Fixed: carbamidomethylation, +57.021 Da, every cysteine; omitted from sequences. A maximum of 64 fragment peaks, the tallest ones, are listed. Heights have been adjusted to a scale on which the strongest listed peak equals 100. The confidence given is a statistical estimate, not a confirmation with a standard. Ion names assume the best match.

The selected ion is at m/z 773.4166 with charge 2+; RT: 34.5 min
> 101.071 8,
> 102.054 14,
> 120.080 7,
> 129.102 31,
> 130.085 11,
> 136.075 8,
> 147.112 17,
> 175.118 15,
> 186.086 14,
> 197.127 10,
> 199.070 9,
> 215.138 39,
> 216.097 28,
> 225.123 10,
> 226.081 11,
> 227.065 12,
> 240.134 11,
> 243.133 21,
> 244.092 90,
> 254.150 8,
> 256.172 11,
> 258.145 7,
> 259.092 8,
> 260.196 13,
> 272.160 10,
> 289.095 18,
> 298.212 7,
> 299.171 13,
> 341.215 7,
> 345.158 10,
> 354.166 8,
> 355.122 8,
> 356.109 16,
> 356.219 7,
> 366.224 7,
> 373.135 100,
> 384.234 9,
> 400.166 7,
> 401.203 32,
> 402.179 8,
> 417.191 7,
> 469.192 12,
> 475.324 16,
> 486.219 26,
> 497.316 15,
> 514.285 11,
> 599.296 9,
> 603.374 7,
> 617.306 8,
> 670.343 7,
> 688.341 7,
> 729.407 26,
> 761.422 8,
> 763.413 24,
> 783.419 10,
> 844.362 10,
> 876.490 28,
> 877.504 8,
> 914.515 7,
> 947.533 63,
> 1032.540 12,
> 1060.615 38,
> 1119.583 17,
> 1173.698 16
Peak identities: 147.11: y1+ +K, 260.20: y2+ +L, 475.32: y4+ +KS, 603.37: y5+ +Q, 763.41: y6+ +C, 876.49: y7+ +L, 947.53: y8+ +A, 1060.62: y9+ +I, 1173.70: y10+ +L, 244.09: b2+ +NE, 373.14: b3+ +E, 486.22: b4+ +L, 599.30: b5+ +I, 670.34: b6+ +A, 783.42: b7+ +L, 129.10: y1-H2O+, 130.09: y1-NH3+, 226.08: b2-H2O+, 227.07: b2-NH3+, 355.12: b3-H2O+, 356.11: b3-NH3+, 469.19: b4-NH3+, 216.10: a2+, 215.14: int. EL-CO, 225.12: int. EL-H2O, 243.13: int. EL, 259.09: int. EE, 289.10: int. CQ, 298.21: int. LIA, 345.16: int. ALC, 356.22: int. ELI, 402.18: int. LCQ, 417.19: int. CQK, 101.07: imm(Q), 102.05: imm(E)
Candidate sequences:
#1 NEELIALCQKSLK, probability 99%
Chemical formula: C66H116N18O22S; Calculated monoisotopic mass: 1544.8232 Da; Precursor mass error: -3.0 ppm; Explained intensity: 70%

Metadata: The sample: run type: standard. Precursor fragmentation: HCD. Material: synthetic peptides.